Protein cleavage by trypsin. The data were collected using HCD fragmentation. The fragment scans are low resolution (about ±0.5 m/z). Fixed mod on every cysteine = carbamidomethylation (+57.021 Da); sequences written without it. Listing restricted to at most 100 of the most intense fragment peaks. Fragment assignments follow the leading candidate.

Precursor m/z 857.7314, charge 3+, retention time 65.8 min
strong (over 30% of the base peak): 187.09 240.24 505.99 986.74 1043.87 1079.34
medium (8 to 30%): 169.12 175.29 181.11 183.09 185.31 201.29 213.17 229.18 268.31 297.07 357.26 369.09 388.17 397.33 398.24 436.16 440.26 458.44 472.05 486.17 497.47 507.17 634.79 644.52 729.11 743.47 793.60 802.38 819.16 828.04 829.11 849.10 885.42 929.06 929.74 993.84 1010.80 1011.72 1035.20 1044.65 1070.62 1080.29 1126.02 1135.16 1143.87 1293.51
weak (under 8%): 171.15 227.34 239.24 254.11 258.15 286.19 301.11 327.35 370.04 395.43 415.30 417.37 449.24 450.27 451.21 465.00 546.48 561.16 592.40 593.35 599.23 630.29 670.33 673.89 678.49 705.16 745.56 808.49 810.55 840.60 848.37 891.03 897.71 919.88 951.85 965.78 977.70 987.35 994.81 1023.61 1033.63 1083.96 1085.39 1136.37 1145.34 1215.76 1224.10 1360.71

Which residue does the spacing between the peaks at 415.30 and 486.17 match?
The gap equals 70.87 and corresponds to alanine (A), which has a residue mass of 71.04.

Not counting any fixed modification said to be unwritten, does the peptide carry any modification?
No, nothing to report.

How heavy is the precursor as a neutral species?
2570.172 Da, the result of (m/z minus 1.00728) times 3.

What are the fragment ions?
175.29 is y1 +R, 458.44 is y4 +VLA, 644.52 is y6 +GE, 1010.80 is y9 +PIR, 505.99 is y9 2+, 634.79 is y12 2+ +AAD, 828.04 is y15 2+ +EEE, 885.42 is y16 2+ +D, 929.06 is y17 2+ +S, 986.74 is y18 2+ +D, 1043.87 is y19 2+ +N, 1079.34 is y20 2+ +A, 1143.87 is y21 2+ +E, 187.09 is b2 +EG, 286.19 is b3 +V, 415.30 is b4 +E, 486.17 is b5 +A, 802.38 is b8 +NDS, 229.18 is y2-NH3, 819.16 is y15-H2O 2+, 169.12 is b2-H2O, 268.31 is b3-H2O, 397.33 is b4-H2O

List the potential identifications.
EGVEANDSDEEEAADPIRGEVLAR (99%)

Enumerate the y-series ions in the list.
y1, y4, y6, y9, y12, y15, y16, y17, y18, y19, y20 and y21.

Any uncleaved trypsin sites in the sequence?
The peptide has 1, after R18.

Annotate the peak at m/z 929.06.
m/z 929.06 is labelled y17 2+, which refers to the last 17 residues (SDEEEAADPIRGEVLAR), charge 2+.